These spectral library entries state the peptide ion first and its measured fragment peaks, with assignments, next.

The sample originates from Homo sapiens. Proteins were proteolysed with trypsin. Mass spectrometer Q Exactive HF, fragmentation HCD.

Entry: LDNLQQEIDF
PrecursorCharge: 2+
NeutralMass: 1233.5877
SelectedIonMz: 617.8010
mz: [101.071, 102.055, 103.054, 120.081, 129.066, 136.076, 143.118, 147.113, 166.086, 175.086, 183.112, 197.128, 200.070, 200.139, 201.123, 215.139, 221.092, 225.123, 228.134, 229.118, 230.077, 230.113, 235.107, 240.097, 241.081, 242.149, 243.133, 244.166, 245.092, 246.076, 248.160, 249.160, 257.125, 258.108, 263.102, 277.155, 281.113, 284.197, 298.140, 315.165, 340.148, 343.161, 368.157, 369.140, 371.193, 386.166, 411.224, 428.250, 454.184, 456.245, 468.204, 471.216, 474.331, 482.231, 486.219, 567.277, 584.302, 596.262, 644.433, 695.340, 712.363, 824.379, 841.405, 958.591]
intensity: [8, 12, 7, 100, 4, 40, 5, 4, 99, 6, 5, 7, 10, 8, 10, 6, 15, 6, 7, 27, 8, 4, 27, 14, 6, 5, 4, 5, 4, 18, 6, 25, 8, 13, 14, 6, 61, 4, 4, 4, 6, 43, 4, 11, 5, 7, 4, 15, 5, 13, 6, 5, 4, 4, 4, 9, 8, 4, 6, 6, 7, 10, 8, 12]
assignment: ["imm Q", "imm E", null, "imm F", null, null, null, null, "y1", null, null, null, null, "int. NL-CO", "a2", "int. EI-CO", null, "int. EI-H2O", "int. NL", "b2", "int. DN", "int. QE-CO", null, "int. QE-H2O", null, "int. LQ", "int. EI", null, null, null, null, null, "int. QQ", "int. QE", "y2-H2O", null, "y2", null, null, "a3", null, "b3", "int. QQE-H2O", null, "int. QEI", "int. QQE", null, "a4", null, "b4", null, "int. DNLQ", null, null, "int. QEID", "b5-NH3", "b5", null, null, "b6-NH3", "b6", "b7-NH3", "b7", null]
ID confidence: 99%

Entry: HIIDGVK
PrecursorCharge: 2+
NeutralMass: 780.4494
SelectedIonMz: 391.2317
mz: [100.113, 101.071, 102.055, 104.053, 110.072, 112.088, 116.071, 120.081, 129.102, 130.087, 136.076, 138.066, 143.118, 147.113, 149.023, 156.077, 157.097, 157.134, 158.092, 159.113, 167.034, 175.119, 178.134, 183.113, 185.129, 191.085, 197.129, 199.181, 203.067, 206.129, 209.104, 217.137, 223.156, 227.176, 233.165, 246.181, 249.159, 251.150, 265.118, 278.153, 286.140, 290.098, 303.204, 346.225, 356.072, 374.205, 374.245, 393.191, 418.230, 423.199, 479.259, 508.221, 509.221, 522.266, 531.315, 536.282, 553.271, 595.250, 596.253, 607.354, 617.325, 635.347, 644.398, 645.393]
intensity: [7, 2, 3, 2, 53, 2, 2, 15, 28, 28, 17, 4, 2, 33, 100, 4, 3, 77, 4, 3, 15, 15, 5, 2, 11, 2, 2, 4, 2, 2, 3, 3, 37, 2, 2, 4, 2, 19, 3, 2, 4, 3, 9, 2, 2, 3, 2, 13, 3, 2, 3, 2, 3, 3, 8, 8, 2, 26, 41, 4, 2, 2, 8, 2]
assignment: [null, null, null, null, "imm H", null, null, null, "y1-H2O", "y1-NH3", null, null, null, "y1", null, null, null, null, null, null, null, null, null, null, null, null, null, null, null, null, null, null, "a2", null, null, "y2", null, "b2", null, null, "int. IDG", null, "y3", "b3-H2O", null, null, null, null, "y4", null, "b4", null, null, null, "y5", "b5", null, null, null, "a6", null, "b6", "y6", null]
ID confidence: 99%

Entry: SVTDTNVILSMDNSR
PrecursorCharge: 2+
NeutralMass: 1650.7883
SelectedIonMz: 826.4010
mz: [106.956, 109.297, 120.081, 133.061, 136.076, 147.101, 153.044, 159.113, 187.108, 201.123, 217.082, 242.149, 243.133, 275.259, 288.156, 315.165, 318.129, 376.195, 385.175, 432.172, 468.207, 474.188, 486.219, 491.220, 514.216, 531.237, 583.234, 600.259, 622.262, 699.333, 709.291, 717.338, 822.377, 935.459, 1034.527, 1035.518, 1036.981, 1148.573, 1149.552, 1249.603, 1364.634, 1406.172, 1433.258, 1465.677]
intensity: [5, 5, 6, 8, 11, 8, 5, 64, 48, 5, 11, 7, 7, 5, 9, 9, 8, 22, 9, 7, 7, 7, 13, 13, 6, 13, 9, 11, 18, 7, 64, 15, 81, 100, 25, 8, 6, 34, 8, 15, 14, 6, 6, 16]
assignment: [null, null, null, null, null, null, null, "a2", "b2", "int. VT", "int. TD", null, null, null, "b3", "int. TNV", "int. TDT", "y3", "b4-H2O", "int. TDTN", null, "y4-NH3", "b5-H2O", "y4", null, null, null, "b6-H2O", "y5", "b7-H2O", "y6", "b7", "y7", "y8", "y9", null, null, "y10", null, "y11", "y12", null, null, "y13"]
ID confidence: 99%

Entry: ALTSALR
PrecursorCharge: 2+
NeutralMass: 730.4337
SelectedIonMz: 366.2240
mz: [102.055, 110.072, 112.087, 116.071, 120.081, 129.102, 130.086, 132.066, 136.076, 140.071, 143.118, 147.113, 157.134, 158.092, 161.092, 171.076, 173.128, 175.119, 182.081, 185.092, 185.128, 187.108, 187.144, 192.087, 197.129, 199.180, 201.124, 213.087, 215.139, 233.165, 234.145, 242.114, 243.133, 253.118, 260.124, 260.197, 265.158, 271.176, 272.160, 280.166, 288.203, 304.162, 306.192, 308.159, 314.673, 321.700, 342.215, 347.229, 357.216, 359.240, 371.229, 389.239, 446.272, 502.323, 503.292, 505.297, 529.310, 544.352, 547.320, 557.303, 617.369, 618.377, 642.393, 660.402]
intensity: [6, 4, 2, 4, 6, 14, 11, 2, 5, 10, 7, 22, 100, 5, 3, 5, 3, 23, 6, 7, 31, 12, 6, 3, 2, 9, 4, 3, 7, 4, 7, 5, 4, 6, 4, 15, 2, 7, 2, 3, 5, 3, 3, 2, 4, 5, 3, 2, 3, 10, 16, 7, 27, 6, 5, 7, 4, 2, 76, 14, 2, 4, 5, 3]
assignment: [null, null, "imm R-NH3", null, null, null, null, null, null, null, null, null, "a2", "y1-NH3", null, null, null, "y1", null, null, "b2", null, "int. LT-CO", null, "int. LT-H2O", null, null, null, "int. LT", null, null, "int. TSA-H2O", null, null, "int. TSA", null, "y5-H2O++", "y2-NH3", "int. SAL", null, "y2", null, null, null, null, "y6-H2O++", "y3-NH3", null, "parent-H2O++", "y3", null, null, "y4", null, null, null, "y5-H2O", null, "y5", null, null, null, "y6-H2O", "y6"]
ID confidence: 99%

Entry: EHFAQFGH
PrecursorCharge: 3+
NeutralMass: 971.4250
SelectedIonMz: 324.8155
mz: [101.071, 102.055, 103.055, 104.053, 110.072, 113.071, 120.081, 122.072, 129.066, 129.102, 130.086, 138.066, 141.065, 147.113, 150.066, 156.077, 160.079, 166.061, 167.093, 169.061, 176.082, 177.102, 178.061, 180.587, 186.091, 195.088, 205.097, 213.098, 220.108, 221.103, 226.155, 229.114, 231.113, 236.104, 239.113, 244.166, 249.098, 250.081, 251.150, 257.138, 259.107, 266.161, 267.108, 268.140, 281.124, 284.171, 285.134, 301.176, 313.129, 342.155, 360.166, 368.171, 384.166, 396.166, 397.258, 413.160, 414.177, 425.192, 467.205, 471.198, 485.215, 501.303, 502.240, 601.346]
intensity: [9, 2, 3, 5, 67, 4, 100, 3, 3, 4, 2, 2, 2, 5, 2, 86, 14, 6, 12, 3, 4, 5, 4, 3, 2, 15, 2, 53, 7, 23, 2, 3, 14, 2, 2, 18, 70, 2, 3, 2, 3, 3, 36, 2, 2, 6, 2, 2, 2, 2, 12, 3, 4, 21, 2, 2, 30, 5, 6, 21, 4, 6, 2, 4]
assignment: ["imm Q", "a1", null, null, "imm H", null, "imm F", null, null, null, null, "y1-H2O", null, null, null, "y1", null, null, null, null, null, "int. FG-CO", null, "y3++", null, "y2-H2O", "int. FG", "y2", null, null, null, null, null, "y4-NH3++", "a2", null, "b2-H2O", null, null, "int. HF-CO", null, null, "b2", null, null, null, "int. HF", null, null, "y3-H2O", "y3", null, null, "b3-H2O", null, null, "b3", null, "b4-H2O", "y4-NH3", "b4", null, null, null]
ID confidence: 99%